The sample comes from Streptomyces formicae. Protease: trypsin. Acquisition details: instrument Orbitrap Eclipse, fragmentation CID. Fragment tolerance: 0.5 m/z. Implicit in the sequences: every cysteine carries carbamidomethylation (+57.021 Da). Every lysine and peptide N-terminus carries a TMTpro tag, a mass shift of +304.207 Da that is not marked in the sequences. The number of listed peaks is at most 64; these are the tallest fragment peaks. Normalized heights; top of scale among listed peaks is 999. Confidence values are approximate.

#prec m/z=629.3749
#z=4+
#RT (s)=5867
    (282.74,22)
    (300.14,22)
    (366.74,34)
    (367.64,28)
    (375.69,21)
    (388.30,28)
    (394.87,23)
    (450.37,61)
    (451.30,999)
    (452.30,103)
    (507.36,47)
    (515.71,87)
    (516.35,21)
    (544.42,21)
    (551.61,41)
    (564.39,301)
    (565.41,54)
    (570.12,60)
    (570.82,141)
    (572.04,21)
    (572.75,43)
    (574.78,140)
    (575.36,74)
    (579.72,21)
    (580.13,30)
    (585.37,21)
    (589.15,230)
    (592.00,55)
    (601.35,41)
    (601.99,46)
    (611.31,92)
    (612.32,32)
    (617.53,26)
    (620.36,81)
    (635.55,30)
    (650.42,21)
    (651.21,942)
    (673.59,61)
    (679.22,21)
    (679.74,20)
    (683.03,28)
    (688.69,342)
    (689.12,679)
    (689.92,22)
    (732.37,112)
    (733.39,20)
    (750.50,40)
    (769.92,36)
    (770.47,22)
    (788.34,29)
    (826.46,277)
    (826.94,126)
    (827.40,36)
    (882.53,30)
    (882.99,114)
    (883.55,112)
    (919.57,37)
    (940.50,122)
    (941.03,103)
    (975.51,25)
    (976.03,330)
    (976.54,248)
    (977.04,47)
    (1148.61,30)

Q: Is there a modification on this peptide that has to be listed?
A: No modifications to list.

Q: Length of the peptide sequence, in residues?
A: Its length is 17 residues.

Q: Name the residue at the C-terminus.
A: Lysine, written K.

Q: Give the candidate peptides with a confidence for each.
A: TTPQPPIRLDDLIDAIK
Conf.: 0.99

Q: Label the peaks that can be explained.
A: y1 at 451.30, y2 at 564.39, y3 at 635.55, y4 at 750.50, y6 at 976.54, b2 at 507.36, b4 at 732.37, b11++ at 769.92, b12++ at 826.46, b14++ at 940.50, b15++ at 976.03, b13++ or y13-H2O++ at 882.99, y1 iso1 at 452.30, y2 iso1 at 565.41

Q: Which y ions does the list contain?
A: y1, y2, y3, y4 and y6.

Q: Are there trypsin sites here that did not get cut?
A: The number of missed sites is 1: after R8.

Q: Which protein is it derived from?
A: ATP-dependent Clp protease ATP-binding subunit ClpA (KY5_6969c, A0A291QKD4), residues 7 to 23.

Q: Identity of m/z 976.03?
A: m/z 976.03 = b15++; the first 15 residues (TTPQPPIRLDDLIDA), charge 2+.